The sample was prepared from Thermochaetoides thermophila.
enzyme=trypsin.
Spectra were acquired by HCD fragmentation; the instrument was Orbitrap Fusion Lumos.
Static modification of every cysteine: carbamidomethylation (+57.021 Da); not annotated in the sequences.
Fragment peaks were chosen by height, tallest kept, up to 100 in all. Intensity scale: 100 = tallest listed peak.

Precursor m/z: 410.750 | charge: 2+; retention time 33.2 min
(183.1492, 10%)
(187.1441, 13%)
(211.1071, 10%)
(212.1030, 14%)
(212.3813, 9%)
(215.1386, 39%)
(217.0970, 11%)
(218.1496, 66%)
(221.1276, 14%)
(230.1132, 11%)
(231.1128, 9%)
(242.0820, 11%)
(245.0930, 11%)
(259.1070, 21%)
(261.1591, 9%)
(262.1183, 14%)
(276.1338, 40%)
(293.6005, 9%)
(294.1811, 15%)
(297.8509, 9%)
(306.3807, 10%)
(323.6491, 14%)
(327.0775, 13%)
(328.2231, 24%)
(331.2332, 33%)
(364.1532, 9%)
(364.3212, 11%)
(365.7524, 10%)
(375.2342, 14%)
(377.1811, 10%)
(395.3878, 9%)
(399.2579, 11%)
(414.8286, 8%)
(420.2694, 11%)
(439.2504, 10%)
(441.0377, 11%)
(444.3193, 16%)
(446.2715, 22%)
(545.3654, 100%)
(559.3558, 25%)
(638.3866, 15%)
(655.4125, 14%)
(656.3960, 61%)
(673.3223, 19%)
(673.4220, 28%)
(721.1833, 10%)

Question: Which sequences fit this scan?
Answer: FQTLLAK, 90%; or FQTILAK, 5%
These differ only by I and L, which have the same mass.

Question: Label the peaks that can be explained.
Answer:
m/z 218.15: y2
m/z 331.23: y3
m/z 444.32: y4
m/z 545.37: y5
m/z 673.42: y6
m/z 276.13: b2
m/z 377.18: b3
m/z 655.41: y6-H2O
m/z 656.40: y6-NH3
m/z 259.11: b2-NH3
m/z 187.14: internal TL-CO
m/z 212.10: internal QT-H2O
m/z 215.14: internal TL
m/z 230.11: internal QT
m/z 328.22: internal TLL
m/z 399.26: internal TLLA